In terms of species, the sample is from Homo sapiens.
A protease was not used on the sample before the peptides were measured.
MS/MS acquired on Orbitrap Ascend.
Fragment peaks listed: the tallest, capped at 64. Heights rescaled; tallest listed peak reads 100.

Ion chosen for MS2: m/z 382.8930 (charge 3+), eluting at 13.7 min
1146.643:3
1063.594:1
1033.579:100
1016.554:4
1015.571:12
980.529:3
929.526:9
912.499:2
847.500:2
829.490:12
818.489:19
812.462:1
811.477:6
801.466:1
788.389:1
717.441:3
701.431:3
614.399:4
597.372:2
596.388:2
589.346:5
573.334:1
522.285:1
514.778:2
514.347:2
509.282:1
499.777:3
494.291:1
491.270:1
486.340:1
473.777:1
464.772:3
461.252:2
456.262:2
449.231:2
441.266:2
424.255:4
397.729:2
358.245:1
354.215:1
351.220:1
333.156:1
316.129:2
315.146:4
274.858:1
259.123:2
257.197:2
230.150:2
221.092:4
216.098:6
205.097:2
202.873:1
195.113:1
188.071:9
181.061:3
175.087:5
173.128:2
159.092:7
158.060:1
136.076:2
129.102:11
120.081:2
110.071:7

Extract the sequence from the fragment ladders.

Given a precursor m/z of 382.8930 and a charge of 3+, the neutral mass equals 1145.657 Da.

Start at 19.018 (water plus a proton) and follow the y series from the C-terminus:
y1 205.097: +186.079 = W
y2 333.156: +128.059 = Q
y3 461.252: +128.096 = K
y4 589.346: +128.094 = K
y5 717.441: +128.095 = K
y6 818.489: +101.048 = T
y8 1033.579: +215.090 = a gap that may be N + T, or Q + S (this step gives no order)
From the final y ion to the whole peptide (MH+): 113.09 = L/I

What the steps support is L(215.090 Da)TKKKQW; they leave the rest open. I and L are not distinguished.

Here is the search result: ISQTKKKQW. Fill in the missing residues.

- SQ: calculated 215.091, observed 215.090
Peptide mass: 1145.656 Da (calculated).

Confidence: firm
Fragment matches: 205.10 = y1, 333.16 = y2, 461.25 = y3, 589.35 = y4, 717.44 = y5, 818.49 = y6, 473.78 = y7++, 1033.58 = y8, 315.15 = y2-H2O, 316.13 = y2-NH3, 801.47 = y6-NH3, 929.53 = y7-NH3, 464.77 = y7-H2O++, 1015.57 = y8-H2O, 1016.55 = y8-NH3, 173.13 = a2, 216.10 = internal SQ, 230.15 = internal TK, 257.20 = internal KK, 358.25 = internal TKK, 486.34 = internal TKKK, 159.09 = Imm-W